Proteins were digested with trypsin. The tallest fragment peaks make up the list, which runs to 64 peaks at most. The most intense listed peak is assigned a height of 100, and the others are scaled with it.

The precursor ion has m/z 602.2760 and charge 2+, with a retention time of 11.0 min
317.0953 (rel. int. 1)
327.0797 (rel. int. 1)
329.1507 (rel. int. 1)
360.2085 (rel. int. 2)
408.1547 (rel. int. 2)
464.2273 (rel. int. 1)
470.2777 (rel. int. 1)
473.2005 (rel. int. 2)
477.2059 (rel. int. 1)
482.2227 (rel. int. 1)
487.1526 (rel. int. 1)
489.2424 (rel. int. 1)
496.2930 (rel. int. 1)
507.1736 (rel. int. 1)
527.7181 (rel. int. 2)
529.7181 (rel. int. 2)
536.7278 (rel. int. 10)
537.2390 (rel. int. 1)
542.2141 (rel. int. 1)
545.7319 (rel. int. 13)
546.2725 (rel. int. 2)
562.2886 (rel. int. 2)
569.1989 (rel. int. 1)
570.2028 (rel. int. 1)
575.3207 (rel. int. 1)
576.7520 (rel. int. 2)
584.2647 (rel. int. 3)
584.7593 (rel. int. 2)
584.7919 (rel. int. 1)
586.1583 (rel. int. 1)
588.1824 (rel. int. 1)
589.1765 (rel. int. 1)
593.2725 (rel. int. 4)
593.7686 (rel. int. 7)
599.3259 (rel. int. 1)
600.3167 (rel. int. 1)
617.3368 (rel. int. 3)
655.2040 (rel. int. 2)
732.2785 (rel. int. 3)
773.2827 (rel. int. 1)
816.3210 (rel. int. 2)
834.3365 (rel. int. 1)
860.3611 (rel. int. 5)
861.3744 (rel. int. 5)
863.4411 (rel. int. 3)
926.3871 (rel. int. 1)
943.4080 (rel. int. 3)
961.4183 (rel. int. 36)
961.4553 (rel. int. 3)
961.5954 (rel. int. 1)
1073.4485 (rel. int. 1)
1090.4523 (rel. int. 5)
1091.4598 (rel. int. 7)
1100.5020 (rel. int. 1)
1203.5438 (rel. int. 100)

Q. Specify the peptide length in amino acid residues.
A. Peptide length = 9 residues.

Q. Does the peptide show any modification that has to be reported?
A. Yes, the peptide has phosphorylation on Y4.

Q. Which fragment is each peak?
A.
mz,ion
617.3368,y5
860.3611,y6
961.4183,y7
1090.4523,y8
545.7319,y8²⁺
599.3259,y5-H2O
600.3167,y5-NH3
943.4080,y7-H2O
1073.4485,y8-NH3
536.7278,y8-H2O²⁺
569.1989,b4-H2O
593.2725,prec-H2O²⁺
593.7686,prec-NH3²⁺
1203.5438,prec

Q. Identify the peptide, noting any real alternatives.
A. LETY[Phospho]ENARK
Probability: 0.99

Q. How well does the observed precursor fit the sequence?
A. The calculated value is m/z 602.2739, and the resulting error is +3.5 ppm.

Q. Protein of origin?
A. Pre-mRNA-processing factor 6 (PRPF6, O94906), residues 443 to 451.

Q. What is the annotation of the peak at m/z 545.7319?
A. It is y8²⁺ at m/z 545.7319: the last 8 residues (ETYENARK), charge 2+.

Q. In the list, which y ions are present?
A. y5, y6, y7 and y8.